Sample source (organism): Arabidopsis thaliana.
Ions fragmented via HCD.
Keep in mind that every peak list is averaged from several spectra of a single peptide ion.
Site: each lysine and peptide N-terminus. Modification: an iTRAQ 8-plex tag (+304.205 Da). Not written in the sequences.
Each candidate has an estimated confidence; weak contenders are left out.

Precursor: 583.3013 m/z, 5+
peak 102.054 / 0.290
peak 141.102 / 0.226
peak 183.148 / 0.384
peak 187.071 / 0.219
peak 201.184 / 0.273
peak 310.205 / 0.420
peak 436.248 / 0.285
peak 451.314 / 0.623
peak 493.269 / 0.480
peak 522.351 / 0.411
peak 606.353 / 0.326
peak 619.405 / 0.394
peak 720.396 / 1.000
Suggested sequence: MGINPIMMSAGELESGNAGEPAK
Confidence: 0.90
Modifications: only the fixed ones; Share of listed intensity explained: 83%; Backbone bonds with an ion: 7 of 22; Protein match: Ribulose bisphosphate carboxylase/oxygenase activase, chloroplastic (RCA, P10896); Position in protein: 182-204; Taxon: Arabidopsis thaliana; Residues whose order the peaks leave open: P5-E20
Fragment ions: 102.054 -> imm(E), 187.071 -> internal-GE, 310.205 -> y3++, 436.248 -> b1, 451.314 -> y1, 493.269 -> b2, 522.351 -> y2, 606.353 -> b3, 619.405 -> y3, 720.396 -> b4